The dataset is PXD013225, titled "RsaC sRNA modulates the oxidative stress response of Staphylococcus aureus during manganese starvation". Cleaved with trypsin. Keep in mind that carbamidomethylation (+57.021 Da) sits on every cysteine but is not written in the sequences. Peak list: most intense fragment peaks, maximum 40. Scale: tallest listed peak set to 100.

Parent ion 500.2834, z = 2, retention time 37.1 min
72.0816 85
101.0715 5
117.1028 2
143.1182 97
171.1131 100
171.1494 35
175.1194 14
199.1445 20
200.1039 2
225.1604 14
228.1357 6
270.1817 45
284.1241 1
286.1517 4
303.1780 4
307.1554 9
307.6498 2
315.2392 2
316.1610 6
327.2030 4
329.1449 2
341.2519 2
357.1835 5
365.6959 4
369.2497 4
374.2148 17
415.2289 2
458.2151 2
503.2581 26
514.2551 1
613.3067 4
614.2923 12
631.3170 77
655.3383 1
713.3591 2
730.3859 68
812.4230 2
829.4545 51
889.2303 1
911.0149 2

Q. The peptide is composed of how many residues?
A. 9 residues long.

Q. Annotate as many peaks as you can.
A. 175.1194 -> y1 +R; 303.1780 -> y2 +Q; 374.2148 -> y3 +A; 503.2581 -> y4 +E; 631.3170 -> y5 +Q; 316.1610 -> y5++; 730.3859 -> y6 +V; 365.6959 -> y6++; 829.4545 -> y7 +V; 415.2289 -> y7++; 171.1131 -> b2 +AV; 270.1817 -> b3 +V; 369.2497 -> b4 +V; 286.1517 -> y2-NH3; 613.3067 -> y5-H2O; 614.2923 -> y5-NH3; 307.1554 -> y5-H2O++; 307.6498 -> y5-NH3++; 713.3591 -> y6-NH3; 812.4230 -> y7-NH3; 143.1182 -> a2; 171.1494 -> int. VV-CO; 199.1445 -> int. VV; 200.1039 -> int. AQ; 228.1357 -> int. VQ; 327.2030 -> int. VVQ; 329.1449 -> int. QEA; 72.0816 -> V immonium; 101.0715 -> Q immonium

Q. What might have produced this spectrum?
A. AVVVQEAQR
ID confidence: 99%

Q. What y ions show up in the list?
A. y1, y2, y3, y4, y5, y6 and y7.

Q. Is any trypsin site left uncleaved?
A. Missed cleavages: none.

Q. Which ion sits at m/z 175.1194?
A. The ion at m/z 175.1194 is y1, corresponding to the last residue (R), charge 1+.

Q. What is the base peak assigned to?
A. That's b2 at m/z 171.1131, in other words the first 2 residues (AV), charge 1+.